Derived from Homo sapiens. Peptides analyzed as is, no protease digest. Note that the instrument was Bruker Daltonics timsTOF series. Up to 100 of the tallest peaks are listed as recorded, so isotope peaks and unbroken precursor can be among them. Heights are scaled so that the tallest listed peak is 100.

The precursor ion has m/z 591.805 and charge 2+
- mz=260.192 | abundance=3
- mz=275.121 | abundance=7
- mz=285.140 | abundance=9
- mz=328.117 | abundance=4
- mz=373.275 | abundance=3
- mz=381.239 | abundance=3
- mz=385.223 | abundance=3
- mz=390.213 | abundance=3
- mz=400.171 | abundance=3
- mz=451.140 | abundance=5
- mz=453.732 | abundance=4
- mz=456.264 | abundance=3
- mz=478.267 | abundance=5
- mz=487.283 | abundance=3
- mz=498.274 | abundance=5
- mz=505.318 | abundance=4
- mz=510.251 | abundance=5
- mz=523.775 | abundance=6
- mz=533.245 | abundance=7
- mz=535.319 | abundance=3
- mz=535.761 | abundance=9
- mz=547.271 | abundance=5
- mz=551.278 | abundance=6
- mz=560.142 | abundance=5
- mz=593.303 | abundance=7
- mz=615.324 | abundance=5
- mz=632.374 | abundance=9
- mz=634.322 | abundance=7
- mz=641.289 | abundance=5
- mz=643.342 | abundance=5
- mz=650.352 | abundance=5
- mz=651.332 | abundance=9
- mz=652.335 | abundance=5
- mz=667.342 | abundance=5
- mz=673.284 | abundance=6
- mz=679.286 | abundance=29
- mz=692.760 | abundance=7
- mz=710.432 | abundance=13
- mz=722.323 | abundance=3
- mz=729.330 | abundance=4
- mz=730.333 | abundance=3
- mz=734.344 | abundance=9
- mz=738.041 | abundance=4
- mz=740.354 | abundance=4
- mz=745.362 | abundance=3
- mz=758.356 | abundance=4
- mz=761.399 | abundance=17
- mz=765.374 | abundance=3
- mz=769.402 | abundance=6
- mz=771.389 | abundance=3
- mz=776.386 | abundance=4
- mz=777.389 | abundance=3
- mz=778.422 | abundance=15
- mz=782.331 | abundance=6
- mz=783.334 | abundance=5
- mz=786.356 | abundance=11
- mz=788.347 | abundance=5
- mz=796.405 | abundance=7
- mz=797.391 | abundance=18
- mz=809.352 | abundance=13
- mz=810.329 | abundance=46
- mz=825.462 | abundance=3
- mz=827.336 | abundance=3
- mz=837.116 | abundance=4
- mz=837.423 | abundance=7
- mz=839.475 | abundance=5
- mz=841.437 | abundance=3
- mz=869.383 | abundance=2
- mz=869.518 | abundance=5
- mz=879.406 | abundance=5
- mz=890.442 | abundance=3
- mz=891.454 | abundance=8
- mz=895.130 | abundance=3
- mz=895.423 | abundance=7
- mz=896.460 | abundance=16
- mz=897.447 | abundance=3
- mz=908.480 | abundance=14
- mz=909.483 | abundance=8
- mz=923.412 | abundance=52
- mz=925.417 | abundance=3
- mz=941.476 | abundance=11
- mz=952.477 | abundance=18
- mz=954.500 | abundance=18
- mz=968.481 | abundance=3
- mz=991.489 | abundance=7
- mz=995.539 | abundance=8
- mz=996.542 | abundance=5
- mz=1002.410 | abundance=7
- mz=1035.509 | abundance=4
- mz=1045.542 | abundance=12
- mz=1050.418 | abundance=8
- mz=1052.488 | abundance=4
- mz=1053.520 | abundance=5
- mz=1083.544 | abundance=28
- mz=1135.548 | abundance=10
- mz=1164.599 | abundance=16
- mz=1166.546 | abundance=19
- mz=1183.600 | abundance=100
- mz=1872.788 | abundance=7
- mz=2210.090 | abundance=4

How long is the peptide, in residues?
9 amino acid residues.

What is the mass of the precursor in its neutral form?
Computed: 1181.595 Da. Method: (m/z − 1.00728) × 2.

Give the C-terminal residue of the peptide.
The residue is leucine or isoleucine (L/I).

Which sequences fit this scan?
HHFEQMLKL
Posterior probability: 99%

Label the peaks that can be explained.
[(260.192, "y2"), (373.275, "y3"), (632.374, "y5"), (761.399, "y6"), (908.480, "y7"), (1045.542, "y8"), (275.121, "b2"), (679.286, "b5"), (810.329, "b6"), (923.412, "b7"), (487.283, "y4-NH3"), (891.454, "y7-NH3"), (782.331, "a6"), (895.423, "a7"), (783.334, "a6 isotope"), (909.483, "y7 isotope")]
Apparently also in the isolation window: TEDEFKRLF (2+), giving y5 710.432, y6 839.475, y7 954.500, y8 1083.544